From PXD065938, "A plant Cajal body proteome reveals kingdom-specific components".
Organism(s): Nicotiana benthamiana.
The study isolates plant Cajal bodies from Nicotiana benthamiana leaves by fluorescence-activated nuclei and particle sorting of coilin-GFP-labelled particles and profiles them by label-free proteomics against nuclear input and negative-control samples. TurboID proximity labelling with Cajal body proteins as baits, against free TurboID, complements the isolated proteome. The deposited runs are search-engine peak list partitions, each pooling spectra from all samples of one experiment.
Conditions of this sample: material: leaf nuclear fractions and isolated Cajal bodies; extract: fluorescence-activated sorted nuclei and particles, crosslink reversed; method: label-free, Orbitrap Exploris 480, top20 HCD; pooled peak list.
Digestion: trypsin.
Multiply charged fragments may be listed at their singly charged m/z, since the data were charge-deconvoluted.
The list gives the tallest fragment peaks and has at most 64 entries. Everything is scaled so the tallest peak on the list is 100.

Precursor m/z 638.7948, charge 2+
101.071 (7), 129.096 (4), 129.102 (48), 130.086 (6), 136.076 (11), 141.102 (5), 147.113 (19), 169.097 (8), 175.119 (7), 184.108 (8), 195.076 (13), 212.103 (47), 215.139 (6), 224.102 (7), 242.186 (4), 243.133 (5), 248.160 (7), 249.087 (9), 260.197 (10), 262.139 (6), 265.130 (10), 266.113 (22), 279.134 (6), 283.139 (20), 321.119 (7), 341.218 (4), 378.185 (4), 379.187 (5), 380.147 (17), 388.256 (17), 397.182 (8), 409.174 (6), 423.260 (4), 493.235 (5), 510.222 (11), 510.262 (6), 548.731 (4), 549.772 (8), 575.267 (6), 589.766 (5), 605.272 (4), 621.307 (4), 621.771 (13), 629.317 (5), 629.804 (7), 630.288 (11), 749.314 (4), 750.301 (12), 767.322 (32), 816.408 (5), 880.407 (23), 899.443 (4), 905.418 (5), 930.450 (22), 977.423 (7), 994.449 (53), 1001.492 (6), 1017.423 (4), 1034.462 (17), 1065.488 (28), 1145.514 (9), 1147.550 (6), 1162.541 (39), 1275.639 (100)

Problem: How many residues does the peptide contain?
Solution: The peptide has 11 residues.

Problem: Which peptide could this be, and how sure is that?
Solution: NPANLQETM(+15.99)DK
ID confidence: 99%

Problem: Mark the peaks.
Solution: 147.11 y1 | 262.14 y2 | 409.17 y3 | 510.22 y4 | 767.32 y6 | 880.41 y7 | 994.45 y8 | 1065.49 y9 | 1162.54 y10 | 212.10 b2 | 283.14 b3 | 397.18 b4 | 510.26 b5 | 129.10 y1-H2O | 130.09 y1-NH3 | 575.27 y5-CH4SO | 749.31 y6-H2O | 750.30 y6-NH3 | 816.41 y7-CH4SO | 930.45 y8-CH4SO | 977.42 y8-NH3 | 1001.49 y9-CH4SO | 1145.51 y10-NH3 | 195.08 b2-NH3 | 265.13 b3-H2O | 266.11 b3-NH3 | 493.24 b5-NH3 | 184.11 a2 | 630.29 precursor-NH3++ | 141.10 internal PA-CO | 169.10 internal PA | 101.07 imm Q

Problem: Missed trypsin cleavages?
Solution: No, none.

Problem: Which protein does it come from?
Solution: LOW QUALITY PROTEIN: uncharacterized protein LOC104234942 (LOC104234942, A0A1U7XIW6, Nicotiana sylvestris), residues 397 to 407 (not unique: other genes encoding it, 2).